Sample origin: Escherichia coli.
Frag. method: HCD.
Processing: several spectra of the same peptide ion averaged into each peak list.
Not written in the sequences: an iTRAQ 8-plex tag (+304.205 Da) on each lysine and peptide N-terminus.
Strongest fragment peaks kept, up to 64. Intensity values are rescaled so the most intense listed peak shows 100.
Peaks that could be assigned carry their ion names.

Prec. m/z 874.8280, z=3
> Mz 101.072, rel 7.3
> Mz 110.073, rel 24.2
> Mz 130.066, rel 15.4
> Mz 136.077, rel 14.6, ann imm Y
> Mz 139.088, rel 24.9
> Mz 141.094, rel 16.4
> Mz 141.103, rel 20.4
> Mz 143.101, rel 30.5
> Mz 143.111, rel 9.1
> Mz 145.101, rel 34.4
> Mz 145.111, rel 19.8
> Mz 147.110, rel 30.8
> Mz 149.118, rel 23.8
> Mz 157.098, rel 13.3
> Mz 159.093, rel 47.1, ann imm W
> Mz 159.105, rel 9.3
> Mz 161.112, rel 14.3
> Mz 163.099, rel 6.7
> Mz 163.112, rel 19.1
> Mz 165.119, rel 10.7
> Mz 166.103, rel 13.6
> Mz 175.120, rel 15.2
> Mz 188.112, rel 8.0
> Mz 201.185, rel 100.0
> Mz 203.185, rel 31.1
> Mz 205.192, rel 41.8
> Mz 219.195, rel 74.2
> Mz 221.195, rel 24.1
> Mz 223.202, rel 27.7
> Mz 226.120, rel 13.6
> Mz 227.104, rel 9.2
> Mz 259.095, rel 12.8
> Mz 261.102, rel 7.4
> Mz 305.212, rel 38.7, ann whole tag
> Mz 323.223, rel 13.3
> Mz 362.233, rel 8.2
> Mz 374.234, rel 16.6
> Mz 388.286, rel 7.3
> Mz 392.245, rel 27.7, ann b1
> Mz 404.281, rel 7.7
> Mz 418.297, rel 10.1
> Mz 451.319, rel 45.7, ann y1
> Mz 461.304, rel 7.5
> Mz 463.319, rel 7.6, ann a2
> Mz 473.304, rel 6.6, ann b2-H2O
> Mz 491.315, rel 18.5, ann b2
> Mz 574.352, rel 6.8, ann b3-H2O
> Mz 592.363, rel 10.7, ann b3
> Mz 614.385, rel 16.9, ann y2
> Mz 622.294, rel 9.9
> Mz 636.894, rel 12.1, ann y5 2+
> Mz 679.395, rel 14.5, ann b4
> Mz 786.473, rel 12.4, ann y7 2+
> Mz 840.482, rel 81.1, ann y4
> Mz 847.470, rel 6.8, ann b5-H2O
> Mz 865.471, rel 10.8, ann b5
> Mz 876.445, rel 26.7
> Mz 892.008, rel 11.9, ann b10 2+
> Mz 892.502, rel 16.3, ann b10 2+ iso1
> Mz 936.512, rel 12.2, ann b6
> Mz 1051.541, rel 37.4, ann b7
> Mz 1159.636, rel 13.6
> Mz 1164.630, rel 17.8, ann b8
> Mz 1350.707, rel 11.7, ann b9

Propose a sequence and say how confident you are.
SVTSWADLWKPEYK
Est. probability: 99%

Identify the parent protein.
Spermidine/putrescine-binding periplasmic protein (potD, P0AFK9), residues 147 to 160.

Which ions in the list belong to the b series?
b1, b2, b3, b4, b5, b6, b7, b8, b9 and b10.

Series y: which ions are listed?
y1, y2, y4, y5 and y7.